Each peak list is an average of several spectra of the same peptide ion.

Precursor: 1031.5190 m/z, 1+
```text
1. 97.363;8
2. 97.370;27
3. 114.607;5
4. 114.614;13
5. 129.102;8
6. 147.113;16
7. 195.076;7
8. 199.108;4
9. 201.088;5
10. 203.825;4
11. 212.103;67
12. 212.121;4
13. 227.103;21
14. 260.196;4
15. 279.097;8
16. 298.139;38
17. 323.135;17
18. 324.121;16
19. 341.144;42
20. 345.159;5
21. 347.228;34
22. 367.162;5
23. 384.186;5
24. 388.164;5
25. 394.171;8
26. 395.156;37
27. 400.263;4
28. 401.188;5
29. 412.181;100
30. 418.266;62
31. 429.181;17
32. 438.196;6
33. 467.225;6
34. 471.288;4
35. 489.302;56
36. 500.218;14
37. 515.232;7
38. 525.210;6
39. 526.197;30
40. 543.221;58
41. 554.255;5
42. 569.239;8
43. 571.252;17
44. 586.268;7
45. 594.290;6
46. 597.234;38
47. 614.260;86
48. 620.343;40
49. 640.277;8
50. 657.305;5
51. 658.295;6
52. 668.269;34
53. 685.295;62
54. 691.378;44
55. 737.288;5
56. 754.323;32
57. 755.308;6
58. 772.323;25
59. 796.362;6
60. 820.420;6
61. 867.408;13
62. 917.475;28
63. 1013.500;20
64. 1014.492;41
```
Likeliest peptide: NPEAMAASLK, very strong, 99%
Modified residues: none; Chemical formula: C43H74N12O15S; Monoisotopic mass: 1030.5117 Da; Explained intensity: 83%; Residues whose order the peaks leave open: none
Ions assigned: 147.113: y1; 260.196: y2; 347.228: y3; 418.266: y4; 489.302: y5; 620.343: y6; 691.378: y7; 820.420: y8; 917.475: y9; 212.103: b2; 341.144: b3; 412.181: b4; 543.221: b5; 614.260: b6; 685.295: b7; 772.323: b8; 129.102: y1-H2O; 471.288: y5-H2O; 525.210: b5-H2O; 526.197: b5-NH3; 597.234: b6-NH3; 668.269: b7-NH3; 754.323: b8-H2O; 755.308: b8-NH3; 867.408: b9-H2O; 384.186: a4; 515.232: a5; 586.268: a6; 657.305: a7; 1013.500: prec-H2O; 1014.492: prec-NH3; 199.108: internal-PE-CO; 201.088: internal-EA; 227.103: internal-PE; 298.139: internal-PEA; 345.159: internal-AMAA; 429.181: internal-PEAM; 500.218: internal-PEAMA; 571.252: internal-PEAMAA

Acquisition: Material from Escherichia coli was analysed. Fragmentation technique: HCD.